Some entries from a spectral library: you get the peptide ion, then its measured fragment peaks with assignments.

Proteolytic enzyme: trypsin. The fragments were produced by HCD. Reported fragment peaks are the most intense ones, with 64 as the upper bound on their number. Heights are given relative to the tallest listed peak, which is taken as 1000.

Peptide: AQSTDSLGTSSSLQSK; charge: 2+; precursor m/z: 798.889
1) 153.065	49
2) 155.082	47
3) 163.060	62
4) 166.050	133
5) 168.065	120
6) 169.097	49
7) 171.076	86 = internal-ST-H2O
8) 175.976	44
9) 183.076	307 = b2-NH3
10) 184.800	49
11) 186.076	91
12) 189.087	85 = internal-ST
13) 200.103	615 = b2
14) 203.066	42 = internal-DS
15) 204.087	244
16) 210.305	45
17) 216.097	104 = internal-QS
18) 227.734	1000
19) 227.750	845
20) 234.144	170 = y2
21) 269.125	67 = b3-H2O
22) 274.090	61
23) 287.135	151 = b3
24) 294.505	48
25) 301.965	51
26) 307.105	51
27) 327.131	50
28) 344.192	138 = y3-H2O
29) 345.174	92 = y3-NH3
30) 354.175	91
31) 357.175	47
32) 362.203	184 = y3
33) 366.139	61
34) 426.161	47
35) 472.511	44
36) 475.286	115 = y4
37) 497.233	70
38) 515.248	52
39) 528.819	49
40) 562.322	74 = y5
41) 649.351	154 = y6
42) 667.302	54
43) 699.340	140 = y14^2
44) 703.325	145 = b7
45) 736.382	165 = y7
46) 780.361	136
47) 780.880	90
48) 789.884	289 = prec-H2O^2
49) 837.434	136 = y8
50) 877.445	43
51) 894.451	757 = y9
52) 1007.534	155 = y10
53) 1094.566	221 = y11
54) 1209.594	163 = y12
55) 1310.640	137 = y13
56) 1339.888	49
57) 1363.629	52 = b14
58) 1397.675	389 = y14
59) 1611.200	57
60) 1701.364	55
Est. probability: 99%

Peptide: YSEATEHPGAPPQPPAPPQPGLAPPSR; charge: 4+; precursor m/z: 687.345
1) 155.082	147 = internal-PG
2) 163.060	233
3) 167.118	67 = internal-PP-CO
4) 168.066	104
5) 169.097	65 = internal-AP
6) 175.119	87 = y1
7) 186.076	82
8) 195.113	205 = internal-PP
9) 201.123	321
10) 204.087	234
11) 212.139	277
12) 223.108	76 = a2
13) 226.118	202 = internal-PQ
14) 227.742	899
15) 228.632	119 = y4^2
16) 229.119	109
17) 251.102	73 = b2
18) 266.150	370 = internal-APP
19) 268.166	130 = internal-PGL
20) 295.176	101
21) 323.171	542 = internal-PPQ
22) 339.202	101 = internal-PGLA
23) 356.071	72
24) 357.067	61
25) 359.204	74 = y3
26) 360.028	74
27) 361.027	76
28) 362.026	78
29) 397.730	695 = y8^2
30) 430.090	104
31) 431.086	135
32) 432.087	170
33) 439.229	153 = y4-NH3
34) 456.257	562 = y4
35) 477.283	62
36) 527.293	261 = y5
37) 558.812	602 = y11^2
38) 576.605	69
39) 588.314	259 = internal-PPQPPA
40) 640.378	82 = y6
41) 652.338	76
42) 681.993	67
43) 683.306	319 = b13^2
44) 691.384	379 = y14^2
45) 691.885	389 = y14^2+i
46) 697.400	175 = y7
47) 751.702	72
48) 752.034	223
49) 752.369	534
50) 766.871	201
51) 794.452	1000 = y8
52) 807.375	69
53) 815.878	262 = b16^2
54) 818.333	112 = b7
55) 820.065	116
56) 874.081	98
57) 916.943	250
58) 976.961	240 = b19^2
59) 1019.565	153 = y10
60) 1043.441	296 = b10
61) 1116.623	105 = y11
62) 1128.048	89
63) 1365.607	299 = b13
64) 1630.756	76 = b16
Est. probability: 99%